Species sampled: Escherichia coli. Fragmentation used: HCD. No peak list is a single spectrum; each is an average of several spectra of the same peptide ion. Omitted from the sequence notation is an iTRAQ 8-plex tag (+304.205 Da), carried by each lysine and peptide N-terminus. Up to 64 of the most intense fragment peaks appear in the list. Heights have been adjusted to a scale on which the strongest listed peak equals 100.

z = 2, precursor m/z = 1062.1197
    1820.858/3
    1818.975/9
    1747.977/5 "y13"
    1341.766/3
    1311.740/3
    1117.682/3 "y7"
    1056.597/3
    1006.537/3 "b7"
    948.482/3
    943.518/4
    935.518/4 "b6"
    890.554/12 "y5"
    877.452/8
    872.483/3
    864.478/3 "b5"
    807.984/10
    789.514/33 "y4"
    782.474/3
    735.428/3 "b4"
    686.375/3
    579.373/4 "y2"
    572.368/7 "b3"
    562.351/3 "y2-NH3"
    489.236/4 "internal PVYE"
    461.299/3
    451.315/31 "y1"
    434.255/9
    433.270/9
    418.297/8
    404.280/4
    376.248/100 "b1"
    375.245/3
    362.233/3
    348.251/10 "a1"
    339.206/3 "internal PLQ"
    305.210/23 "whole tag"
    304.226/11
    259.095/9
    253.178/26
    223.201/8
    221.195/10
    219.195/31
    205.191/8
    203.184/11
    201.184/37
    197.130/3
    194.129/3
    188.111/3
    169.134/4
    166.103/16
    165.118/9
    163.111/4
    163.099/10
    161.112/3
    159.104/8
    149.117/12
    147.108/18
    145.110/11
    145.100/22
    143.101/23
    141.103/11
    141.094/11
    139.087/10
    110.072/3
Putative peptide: APVYEAAQVTPLQK (near certain, 99%)
Chemical formula: C83[13C]14H159N23[15N]2O27
Intensity explained: 37%
Cleavages seen: 10 of 13
Source protein: L-threonine dehydratase biosynthetic IlvA (ilvA, P04968)
Taxon: Escherichia coli